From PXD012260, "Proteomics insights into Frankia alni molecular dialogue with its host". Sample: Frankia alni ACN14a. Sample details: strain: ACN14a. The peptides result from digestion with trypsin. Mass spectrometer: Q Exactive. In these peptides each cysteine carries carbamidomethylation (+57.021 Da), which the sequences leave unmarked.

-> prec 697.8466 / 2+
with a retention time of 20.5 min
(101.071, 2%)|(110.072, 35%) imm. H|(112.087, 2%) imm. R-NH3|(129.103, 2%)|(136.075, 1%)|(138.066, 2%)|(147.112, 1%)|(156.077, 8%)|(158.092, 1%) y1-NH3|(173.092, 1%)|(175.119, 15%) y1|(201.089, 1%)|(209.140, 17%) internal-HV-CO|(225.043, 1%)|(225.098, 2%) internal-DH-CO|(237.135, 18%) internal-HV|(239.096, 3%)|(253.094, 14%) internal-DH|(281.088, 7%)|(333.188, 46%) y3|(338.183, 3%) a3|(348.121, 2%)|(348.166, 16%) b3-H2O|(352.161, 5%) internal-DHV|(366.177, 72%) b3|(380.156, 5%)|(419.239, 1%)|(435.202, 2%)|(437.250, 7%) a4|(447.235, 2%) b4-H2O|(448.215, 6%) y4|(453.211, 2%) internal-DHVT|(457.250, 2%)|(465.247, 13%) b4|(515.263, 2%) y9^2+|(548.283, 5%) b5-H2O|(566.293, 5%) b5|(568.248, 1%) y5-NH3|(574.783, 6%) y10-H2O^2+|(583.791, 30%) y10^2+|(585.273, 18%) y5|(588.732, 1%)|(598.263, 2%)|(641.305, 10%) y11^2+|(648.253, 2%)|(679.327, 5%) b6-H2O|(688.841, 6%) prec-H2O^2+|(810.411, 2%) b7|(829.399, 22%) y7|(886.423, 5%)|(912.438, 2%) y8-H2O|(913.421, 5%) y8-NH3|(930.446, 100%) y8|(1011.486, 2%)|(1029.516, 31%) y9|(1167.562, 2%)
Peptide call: IDHVTMLHDGTR (99%)
Molecular formula: C58H95N19O19S | Precursor error: +1.0 ppm | Bonds covered: 9 of 11 | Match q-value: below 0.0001 | Protein: Terpene synthesis protein (FRAAL5491, Q0REI6) | Location: 87-98 | Taxon: Frankia alni | Precursor neutral mass: 1393.679 Da